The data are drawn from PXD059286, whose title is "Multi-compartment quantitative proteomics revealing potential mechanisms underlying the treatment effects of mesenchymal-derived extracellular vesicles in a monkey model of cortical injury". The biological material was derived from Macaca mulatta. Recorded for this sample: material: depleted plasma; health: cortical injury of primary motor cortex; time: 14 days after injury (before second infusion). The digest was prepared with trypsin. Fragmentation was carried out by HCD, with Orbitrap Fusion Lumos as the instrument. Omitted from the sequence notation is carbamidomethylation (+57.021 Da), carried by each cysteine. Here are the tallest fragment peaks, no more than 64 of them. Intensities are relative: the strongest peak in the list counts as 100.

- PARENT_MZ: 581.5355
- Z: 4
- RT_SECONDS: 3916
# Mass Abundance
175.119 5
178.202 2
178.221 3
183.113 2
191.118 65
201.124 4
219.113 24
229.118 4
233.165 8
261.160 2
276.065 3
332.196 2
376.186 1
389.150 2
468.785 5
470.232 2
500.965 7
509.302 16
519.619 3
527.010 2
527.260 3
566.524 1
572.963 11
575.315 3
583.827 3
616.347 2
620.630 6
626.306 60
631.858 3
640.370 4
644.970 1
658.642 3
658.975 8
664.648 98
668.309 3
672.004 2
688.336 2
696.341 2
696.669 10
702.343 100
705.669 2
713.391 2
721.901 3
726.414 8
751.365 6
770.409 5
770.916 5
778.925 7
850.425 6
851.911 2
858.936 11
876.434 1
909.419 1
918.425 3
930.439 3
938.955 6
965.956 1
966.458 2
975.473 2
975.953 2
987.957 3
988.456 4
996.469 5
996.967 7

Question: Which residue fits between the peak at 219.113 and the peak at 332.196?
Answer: Peak-to-peak difference 113.083; matches leucine or isoleucine (L/I), residue mass 113.084.

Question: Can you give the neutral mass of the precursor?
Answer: (m/z − 1.00728) × 4 = 2322.113 Da.

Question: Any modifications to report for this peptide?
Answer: No, there is none to report.

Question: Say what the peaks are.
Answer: 175.119 = y1 | 468.785 = y7 2+ | 583.827 = y9 2+ | 640.370 = y10 2+ | 721.901 = y11 2+ | 778.925 = y12 2+ | 519.619 = y12 3+ | 858.936 = y13 2+ | 572.963 = y13 3+ | 938.955 = y14 2+ | 626.306 = y14 3+ | 996.469 = y15 2+ | 664.648 = y15 3+ | 702.343 = y16 3+ | 527.010 = y16 4+ | 751.365 = y17 3+ | 219.113 = b2 | 332.196 = b3 | 575.315 = y9-NH3 2+ | 631.858 = y10-NH3 2+ | 713.391 = y11-NH3 2+ | 770.409 = y12-NH3 2+ | 850.425 = y13-NH3 2+ | 930.439 = y14-NH3 2+ | 987.957 = y15-NH3 2+ | 191.118 = a2 | 201.124 = internal LD-CO | 229.118 = internal LD | 233.165 = internal FL-CO | 261.160 = internal FL | 276.065 = internal DC | 376.186 = internal FLD | 389.150 = internal LDC | 527.260 = y16 4+ M+1 | 770.916 = y12-NH3 2+ M+1 | 988.456 = y15-NH3 2+ M+1 | 996.967 = y15 2+ M+1

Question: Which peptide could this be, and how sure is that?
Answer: {"AFLDCCNYITELRRQHAR": 0.99}